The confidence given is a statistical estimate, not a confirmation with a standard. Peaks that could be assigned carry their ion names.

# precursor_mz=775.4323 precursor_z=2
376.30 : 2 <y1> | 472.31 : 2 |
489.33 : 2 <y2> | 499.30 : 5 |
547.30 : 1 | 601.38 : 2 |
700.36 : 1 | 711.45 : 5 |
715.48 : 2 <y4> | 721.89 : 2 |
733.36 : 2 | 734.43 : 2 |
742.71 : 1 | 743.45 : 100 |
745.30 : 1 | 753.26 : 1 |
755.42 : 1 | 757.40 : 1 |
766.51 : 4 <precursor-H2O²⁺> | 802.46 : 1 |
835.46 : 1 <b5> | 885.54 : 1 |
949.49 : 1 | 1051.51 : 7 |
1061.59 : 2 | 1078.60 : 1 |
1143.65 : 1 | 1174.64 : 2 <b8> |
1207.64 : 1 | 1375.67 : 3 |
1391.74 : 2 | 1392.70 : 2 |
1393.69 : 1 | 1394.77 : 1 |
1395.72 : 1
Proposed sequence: (tmt)-IEEM(ox)SPELK(tmt) - probable, 90%
PTMs: a TMT 6/10/11-plex tag on the N-terminus, oxidation on M4 and a TMT 6/10/11-plex tag on K9
Theoretical neutral mass: 1548.8475 Da
Intensity explained: 7%
Source protein: Ubiquitin carboxyl-terminal hydrolase 34 (USP34, Q70CQ2)
Position in protein: 1990-1998
Protein's organism: Homo sapiens
Order taken from the database: I1-S5, P6-E7

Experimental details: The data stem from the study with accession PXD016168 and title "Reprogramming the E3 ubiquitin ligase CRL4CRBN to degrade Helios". Sample source (organism): Homo sapiens. The sample: run type: fraction series; strain: Jurkat; material: cells; health: T-cell acute lymphoblastic leukemia cell line; time: 4 hours; tmt channels: vehicle (DMSO) x3, ALV1 1 µM, ALV2 1 µM; fraction: 7. Protease: trypsin. MS2 spectra: CID, acquired on Orbitrap Fusion Lumos. MS2 resolution: low (0.5 m/z tolerance).